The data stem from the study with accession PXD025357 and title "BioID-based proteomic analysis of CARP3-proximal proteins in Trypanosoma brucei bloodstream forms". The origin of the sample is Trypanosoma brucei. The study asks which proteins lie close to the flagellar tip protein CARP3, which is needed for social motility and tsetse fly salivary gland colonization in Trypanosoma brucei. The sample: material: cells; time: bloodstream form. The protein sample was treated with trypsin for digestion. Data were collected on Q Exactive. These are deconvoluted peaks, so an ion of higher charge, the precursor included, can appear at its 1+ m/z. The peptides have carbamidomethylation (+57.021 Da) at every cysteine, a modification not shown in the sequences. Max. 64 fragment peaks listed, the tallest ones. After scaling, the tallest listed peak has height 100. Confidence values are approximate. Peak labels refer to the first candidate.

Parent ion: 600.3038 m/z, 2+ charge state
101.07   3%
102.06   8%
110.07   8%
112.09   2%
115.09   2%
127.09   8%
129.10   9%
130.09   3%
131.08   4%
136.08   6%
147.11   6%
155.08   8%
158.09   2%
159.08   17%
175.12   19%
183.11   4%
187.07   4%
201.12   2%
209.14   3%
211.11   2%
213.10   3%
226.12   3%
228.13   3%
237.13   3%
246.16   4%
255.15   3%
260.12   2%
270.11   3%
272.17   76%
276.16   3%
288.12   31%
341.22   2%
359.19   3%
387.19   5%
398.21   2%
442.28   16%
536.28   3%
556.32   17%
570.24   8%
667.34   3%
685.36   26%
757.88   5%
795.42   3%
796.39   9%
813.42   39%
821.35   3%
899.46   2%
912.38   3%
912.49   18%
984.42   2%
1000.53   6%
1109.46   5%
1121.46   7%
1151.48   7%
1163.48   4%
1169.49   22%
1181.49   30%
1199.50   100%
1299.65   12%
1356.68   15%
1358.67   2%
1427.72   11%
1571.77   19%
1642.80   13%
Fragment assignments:
| m/z | ion |
|---|---|
| 101.07 | imm. Q |
| 102.06 | imm. E |
| 112.09 | imm. R-NH3 |
| 131.08 | a2 |
| 158.09 | y1-NH3 |
| 159.08 | b2 |
| 175.12 | y1 |
| 246.16 | y2 |
| 260.12 | a3 |
| 270.11 | b3-H2O |
| 288.12 | b3 |
| 359.19 | a4 |
| 387.19 | b4 |
| 398.21 | y7-H2O(2+) |
| 442.28 | y4 |
| 556.32 | y5 |
| 685.36 | y6 |
| 795.42 | y7-H2O |
| 796.39 | y7-NH3 |
| 813.42 | y7 |
| 912.49 | y8 |
First choice: TGEVQENPVAR
Match probability: 0.99
Other contenders: -
Modified residues: none; Precursor mass error: -1.0 ppm; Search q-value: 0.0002; Taxon: Trypanosoma brucei; Measured neutral mass: 1198.593 Da; Residues the ladder does not order: T1-G2, P8-V9